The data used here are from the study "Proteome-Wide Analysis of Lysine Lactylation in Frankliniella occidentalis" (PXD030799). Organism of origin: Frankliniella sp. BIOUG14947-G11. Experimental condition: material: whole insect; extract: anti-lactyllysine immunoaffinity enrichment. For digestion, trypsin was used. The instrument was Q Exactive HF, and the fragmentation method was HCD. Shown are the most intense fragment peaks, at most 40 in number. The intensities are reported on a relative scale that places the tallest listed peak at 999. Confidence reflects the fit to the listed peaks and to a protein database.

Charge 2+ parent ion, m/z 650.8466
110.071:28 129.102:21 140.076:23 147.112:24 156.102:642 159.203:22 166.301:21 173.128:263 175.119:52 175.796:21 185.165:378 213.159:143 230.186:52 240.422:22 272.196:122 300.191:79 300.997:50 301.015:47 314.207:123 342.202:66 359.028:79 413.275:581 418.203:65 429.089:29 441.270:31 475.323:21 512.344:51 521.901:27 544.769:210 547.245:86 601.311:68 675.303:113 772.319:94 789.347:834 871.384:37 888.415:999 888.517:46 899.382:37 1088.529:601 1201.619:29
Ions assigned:
- y1 +R, 175.119
- y3 +NE, 418.203
- y4 +E, 547.245
- y5 +Q, 675.303
- y6 +N, 789.347
- y7 +V, 888.415
- y8 +K[+72.0211], 1088.529
- y8++, 544.769
- y9 +L, 1201.619
- y9++, 601.311
- b2 +VL, 213.159
- b3 +K[+72.0211], 413.275
- b4 +V, 512.344
- y6-NH3, 772.319
- y7-NH3, 871.384
- a2, 185.165
- internal K[+72.0211]V-CO, 272.196
- internal K[+72.0211]V, 300.191
- internal LK[+72.0211], 314.207
Peptide: VLK[+72.0211]VNQENER
Assignment confidence: 0.90
Formula: C54H93N17O20; Mass error: +0.3 ppm; Share of listed intensity explained: 75%; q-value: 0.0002